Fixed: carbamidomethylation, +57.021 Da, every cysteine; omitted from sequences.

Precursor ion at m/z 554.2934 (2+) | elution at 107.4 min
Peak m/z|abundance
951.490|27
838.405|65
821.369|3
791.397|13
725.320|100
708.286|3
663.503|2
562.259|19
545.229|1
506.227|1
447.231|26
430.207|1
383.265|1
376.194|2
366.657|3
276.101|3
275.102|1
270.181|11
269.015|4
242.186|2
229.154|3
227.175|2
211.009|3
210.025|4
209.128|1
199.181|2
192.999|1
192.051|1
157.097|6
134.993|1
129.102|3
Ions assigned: y3 at 376.19; y4 at 447.23; y5 at 562.26; y6 at 725.32; y7 at 838.41; y8 at 951.49; b1 at 157.10; b2 at 270.18; b3 at 383.27; y4-NH3 at 430.21; y5-NH3 at 545.23; a1 at 129.10; a2 at 242.19; internal LI-CO at 199.18; internal LI at 227.18
ID: [+43.0058]-LLIYDASNR (confidence 85%)
Elemental formula: C48H78N14O16
Explained intensity: 85%
Precursor neutral mass: 1106.572 Da

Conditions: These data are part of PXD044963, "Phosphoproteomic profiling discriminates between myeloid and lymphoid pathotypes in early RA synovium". This sample is of Homo sapiens origin. Conditions of this sample: material: synovial tissue biopsy; clinical group: rheumatoid arthritis, myeloid pathotype; treatment: none (treatment-naive); extract: total proteome. Cleaved with trypsin. Instrument: Q Exactive.